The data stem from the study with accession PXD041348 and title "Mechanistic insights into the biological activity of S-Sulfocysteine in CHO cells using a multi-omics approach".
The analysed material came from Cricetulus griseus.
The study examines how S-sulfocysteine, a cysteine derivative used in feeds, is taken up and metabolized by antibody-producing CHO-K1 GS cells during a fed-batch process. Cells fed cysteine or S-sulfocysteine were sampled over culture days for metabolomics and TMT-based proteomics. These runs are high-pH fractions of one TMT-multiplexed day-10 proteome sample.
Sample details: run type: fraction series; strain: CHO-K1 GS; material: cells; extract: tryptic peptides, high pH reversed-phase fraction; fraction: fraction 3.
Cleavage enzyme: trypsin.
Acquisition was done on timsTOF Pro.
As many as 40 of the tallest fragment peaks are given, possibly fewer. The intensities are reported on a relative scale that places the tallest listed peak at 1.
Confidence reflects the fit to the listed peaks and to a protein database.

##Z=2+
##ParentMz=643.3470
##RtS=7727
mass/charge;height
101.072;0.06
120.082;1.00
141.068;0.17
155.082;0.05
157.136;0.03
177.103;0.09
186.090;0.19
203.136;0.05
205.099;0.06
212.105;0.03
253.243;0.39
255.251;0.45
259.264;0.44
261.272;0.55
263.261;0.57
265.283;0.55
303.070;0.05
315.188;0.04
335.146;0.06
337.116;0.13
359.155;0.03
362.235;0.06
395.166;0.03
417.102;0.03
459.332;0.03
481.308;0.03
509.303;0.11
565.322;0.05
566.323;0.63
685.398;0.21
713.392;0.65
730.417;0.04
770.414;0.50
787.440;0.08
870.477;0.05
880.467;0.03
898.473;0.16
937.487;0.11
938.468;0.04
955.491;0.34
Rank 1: (+304.21)-GFGFGQGAGAL
Estimated confidence: confident
Mods: a TMTpro tag on the N-terminus | Precursor mass error: +0.6 ppm | Intensity explained: 49% | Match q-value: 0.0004 | Taxon: Cricetulus griseus | Neutral mass: 1284.679 Da | Specificity: one end was not made by the enzyme
Fragment matches: 203.136 = y2 +AL, 362.235 = b1 +(+304.21)-G, 509.303 = b2 +F, 566.323 = b3 +G, 713.392 = b4 +F, 770.414 = b5 +G, 898.473 = b6 +Q, 955.491 = b7 +G, 880.467 = b6-H2O, 937.487 = b7-H2O, 938.468 = b7-NH3, 481.308 = a2, 685.398 = a4, 870.477 = a6, 101.072 = Q immonium, 120.082 = F immonium